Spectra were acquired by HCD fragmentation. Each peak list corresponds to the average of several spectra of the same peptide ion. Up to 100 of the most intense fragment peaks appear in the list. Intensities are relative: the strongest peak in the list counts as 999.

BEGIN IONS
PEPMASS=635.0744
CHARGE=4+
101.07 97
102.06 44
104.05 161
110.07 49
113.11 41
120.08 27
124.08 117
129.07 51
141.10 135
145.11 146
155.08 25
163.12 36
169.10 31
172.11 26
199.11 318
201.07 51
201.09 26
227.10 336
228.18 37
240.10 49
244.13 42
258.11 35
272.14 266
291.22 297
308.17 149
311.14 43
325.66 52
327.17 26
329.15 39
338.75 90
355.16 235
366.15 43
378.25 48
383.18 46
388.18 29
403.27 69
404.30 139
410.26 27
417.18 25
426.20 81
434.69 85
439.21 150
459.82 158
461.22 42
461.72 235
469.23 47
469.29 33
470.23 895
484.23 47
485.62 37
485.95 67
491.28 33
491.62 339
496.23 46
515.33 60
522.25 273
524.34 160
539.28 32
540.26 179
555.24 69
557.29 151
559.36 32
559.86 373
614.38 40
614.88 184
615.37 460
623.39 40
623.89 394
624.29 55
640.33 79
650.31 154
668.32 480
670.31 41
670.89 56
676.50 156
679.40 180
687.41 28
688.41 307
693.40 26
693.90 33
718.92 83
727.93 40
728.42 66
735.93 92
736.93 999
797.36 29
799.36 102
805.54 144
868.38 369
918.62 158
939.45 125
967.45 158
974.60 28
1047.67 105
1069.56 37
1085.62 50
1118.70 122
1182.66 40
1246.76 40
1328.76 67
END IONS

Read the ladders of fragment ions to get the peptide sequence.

In neutral form, the 4+ precursor at m/z 635.0744 has a mass of 2536.268 Da.

Reading the y ions from the C-terminus, with water plus a proton (19.018) as the start:
y1 291.22: +272.20 = K(+144.10)
y2 404.30: +113.08 = L/I
y3 676.50: +272.20 = K(+144.10)
y4 805.54: +129.04 = E
y5 918.62: +113.08 = L/I
y6 1047.67: +129.05 = E
y7 1118.70: +71.03 = A
y8 1246.76: +128.06 = Q
Difference between MH+ and the last y ion: 1290.52 = a gap of unknown composition

Here is the b series, read from the N-terminus and starting from a proton (1.007):
b1 308.17: +307.16 = Y with the terminal +144.10
b2 439.21: +131.04 = M
b3 540.26: +101.05 = T
b4 668.32: +128.06 = Q
b5 799.36: +131.04 = M

Joining the ladders at b 799.36 and y 1246.76: 492.16 = a gap of unknown composition

Reading, N- to C-terminus: (+144.10)-YMTQM<492.16>QAELEK(+144.10)LK(+144.10) (unresolved stretches are given as masses). Read L as L or I.

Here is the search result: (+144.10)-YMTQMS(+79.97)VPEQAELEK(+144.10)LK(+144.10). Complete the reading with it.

S(+79.97)VPE accounts for the 492.16 gap (calc. 492.162).
Calculated mass 2536.268 Da; observed 2536.268 Da.

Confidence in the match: firm
Fragment assignments: 291.22 -> y1+, 404.30 -> y2+, 676.50 -> y3+, 338.75 -> y3++, 805.54 -> y4+, 403.27 -> y4++, 918.62 -> y5+, 459.82 -> y5++, 1047.67 -> y6+, 524.34 -> y6++, 1118.70 -> y7+, 559.86 -> y7++, 1246.76 -> y8+, 623.89 -> y8++, 688.41 -> y9++, 736.93 -> y10++, 491.62 -> y10+++, 308.17 -> b1+, 439.21 -> b2+, 540.26 -> b3+, 668.32 -> b4+, 799.36 -> b5+, 515.33 -> y6-H2O++, 614.88 -> y8-H2O++, 615.37 -> y8-NH3++, 679.40 -> y9-H2O++, 727.93 -> y10-H2O++, 728.42 -> y10-NH3++, 522.25 -> b3-H2O+, 650.31 -> b4-H2O+, 868.38 -> b6-H3PO4+, 967.45 -> b7-H3PO4+, 640.33 -> a4+, 199.11 -> int PE-CO, 201.09 -> int AE, 227.10 -> int PE, 240.10 -> int EQ-H2O, 258.11 -> int EQ, 311.14 -> int EQA-H2O, 329.15 -> int EQA, 355.16 -> int PEQ, 426.20 -> int PEQA, 555.24 -> int PEQAE, 101.07 -> immonium Q, 102.06 -> immonium E, 104.05 -> immonium M, 145.11 -> intact tag